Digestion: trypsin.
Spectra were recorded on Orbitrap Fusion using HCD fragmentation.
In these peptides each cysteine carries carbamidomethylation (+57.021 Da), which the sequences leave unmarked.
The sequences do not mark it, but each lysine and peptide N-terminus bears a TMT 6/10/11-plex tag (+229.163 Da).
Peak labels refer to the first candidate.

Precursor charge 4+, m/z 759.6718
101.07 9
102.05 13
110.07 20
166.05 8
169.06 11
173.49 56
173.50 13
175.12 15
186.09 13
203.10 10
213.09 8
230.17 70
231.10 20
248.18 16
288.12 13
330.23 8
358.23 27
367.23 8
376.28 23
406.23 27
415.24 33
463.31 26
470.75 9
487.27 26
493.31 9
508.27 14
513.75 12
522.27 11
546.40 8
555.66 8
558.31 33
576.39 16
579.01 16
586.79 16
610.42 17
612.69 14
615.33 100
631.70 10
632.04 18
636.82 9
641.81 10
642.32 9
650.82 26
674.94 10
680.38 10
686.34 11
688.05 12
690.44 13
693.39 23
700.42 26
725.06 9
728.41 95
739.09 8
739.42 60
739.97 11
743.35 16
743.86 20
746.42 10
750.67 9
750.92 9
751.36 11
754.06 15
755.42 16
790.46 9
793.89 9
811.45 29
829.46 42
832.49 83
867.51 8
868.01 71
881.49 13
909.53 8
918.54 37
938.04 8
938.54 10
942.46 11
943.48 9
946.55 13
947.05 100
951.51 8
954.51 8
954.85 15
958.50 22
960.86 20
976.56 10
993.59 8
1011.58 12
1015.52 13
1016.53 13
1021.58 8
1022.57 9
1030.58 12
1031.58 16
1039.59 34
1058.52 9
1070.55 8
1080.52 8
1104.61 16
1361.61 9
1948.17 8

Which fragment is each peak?
376.28,y1 +K
610.42,y4 2+ +EKK
674.94,y5 2+ +E
493.31,y6 3+ +E
832.49,y8 2+ +GE
868.01,y9 2+ +A
579.01,y9 3+
918.54,y10 2+ +T
612.69,y10 3+
947.05,y11 2+ +G
631.70,y11 3+
1039.59,y13 2+ +GQ
693.39,y13 3+
358.23,b1 +Q
487.27,b2 +E
558.31,b3 +A
615.33,b4 +G
728.41,b5 +I
829.46,b6 +T
958.50,b7 +E
1015.52,b8 +G
909.53,y10-H2O 2+
938.04,y11-H2O 2+
1030.58,y13-H2O 2+
811.45,b6-H2O
330.23,a1
700.42,a5
755.42,precursor-NH3 4+
186.09,int. GQ
203.10,int. TE-CO
213.09,int. TE-H2O
231.10,int. TE
288.12,int. TEG
101.07,imm. Q
102.05,imm. E
230.17,whole tag
632.04,y11 3+ M+1
938.54,y11-H2O 2+ M+1
1016.53,b8 M+1

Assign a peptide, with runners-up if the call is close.
QEAGITEGQGTAGEEEEKKK
Conf.: 99%

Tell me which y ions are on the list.
y1, y4, y5, y6, y8, y9, y10, y11 and y13.

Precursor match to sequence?
By calculation the m/z is 759.6721, which means an error of -0.4 ppm.

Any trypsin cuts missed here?
Cleavage was missed after K18 and K19, for a total of 2.

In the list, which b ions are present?
b1, b2, b3, b4, b5, b6, b7 and b8.